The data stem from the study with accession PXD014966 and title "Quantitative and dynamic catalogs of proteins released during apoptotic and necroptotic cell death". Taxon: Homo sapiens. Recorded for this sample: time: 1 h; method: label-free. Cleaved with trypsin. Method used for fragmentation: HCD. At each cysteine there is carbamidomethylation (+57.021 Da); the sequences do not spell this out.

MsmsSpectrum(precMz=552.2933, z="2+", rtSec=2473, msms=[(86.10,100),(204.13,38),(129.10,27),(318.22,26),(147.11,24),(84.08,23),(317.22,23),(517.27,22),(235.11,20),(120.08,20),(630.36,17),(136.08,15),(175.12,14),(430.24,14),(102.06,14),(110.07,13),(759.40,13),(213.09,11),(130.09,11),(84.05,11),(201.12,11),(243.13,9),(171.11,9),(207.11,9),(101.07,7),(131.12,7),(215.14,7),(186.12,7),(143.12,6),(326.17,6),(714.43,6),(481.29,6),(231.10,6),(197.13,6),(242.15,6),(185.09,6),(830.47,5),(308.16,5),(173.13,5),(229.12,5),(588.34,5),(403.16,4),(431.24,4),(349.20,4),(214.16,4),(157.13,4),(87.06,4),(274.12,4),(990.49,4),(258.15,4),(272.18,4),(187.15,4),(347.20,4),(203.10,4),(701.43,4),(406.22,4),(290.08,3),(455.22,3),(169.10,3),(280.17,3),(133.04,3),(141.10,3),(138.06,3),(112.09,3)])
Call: ICEILQAEK 99%
Mods: only the fixed ones | Chemical formula: C47H82N12O16S | Error: +2.5 ppm | Bond coverage: 6 of 8
Fragment ions: immonium E-18 (84.05), immonium K-17 (84.08), immonium L/I (86.10), immonium Q (101.07), immonium E (102.06), y1-18 (129.10), y1-17 (130.09), immonium C(cam) (133.04), y1 (147.11), y2-18 (258.15), b2 (274.12), y3 (347.20), b3 (403.16), y5 (588.34), y6 (701.43), y7 (830.47), y8 (990.49)